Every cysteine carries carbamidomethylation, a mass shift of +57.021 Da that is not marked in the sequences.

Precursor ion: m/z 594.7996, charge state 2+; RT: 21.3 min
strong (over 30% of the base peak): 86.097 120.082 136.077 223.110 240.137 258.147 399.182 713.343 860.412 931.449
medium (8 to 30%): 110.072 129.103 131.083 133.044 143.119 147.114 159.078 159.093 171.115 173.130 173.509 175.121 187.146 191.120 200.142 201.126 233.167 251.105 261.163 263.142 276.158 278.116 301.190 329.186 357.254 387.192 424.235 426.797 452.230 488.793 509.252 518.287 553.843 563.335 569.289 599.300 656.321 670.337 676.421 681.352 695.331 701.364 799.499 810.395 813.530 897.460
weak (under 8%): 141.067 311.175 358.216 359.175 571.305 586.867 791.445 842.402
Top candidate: GTVAFGSGLHGW, very high
Modified residues: none
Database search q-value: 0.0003
Protein's organism: Saccharomyces cerevisiae
Observed mass: 1187.585 Da
Assignments: 86.097 is imm. L/I; 110.072 is imm. H; 120.082 is imm. F; 131.083 is a2; 141.067 is b2-H2O; 143.119 is int(VA-CO); 159.078 is b2; 159.093 is imm. W; 171.115 is int(VA); 173.130 is int(TV-CO); 201.126 is int(TV); 240.137 is b3-H2O; 258.147 is b3; 301.190 is a4; 311.175 is b4-H2O; 329.186 is b4; 399.182 is y3; 569.289 is y5; 656.321 is y6; 695.331 is y7-H2O; 713.343 is y7; 842.402 is y8-H2O; 860.412 is y8; 931.449 is y9

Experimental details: Material from Saccharomyces cerevisiae was analysed. Sample details: method: nano C18 LC, Orbitrap Fusion DDA, label-free. Protein digestion was performed with trypsin. Tandem mass spectra were obtained by HCD.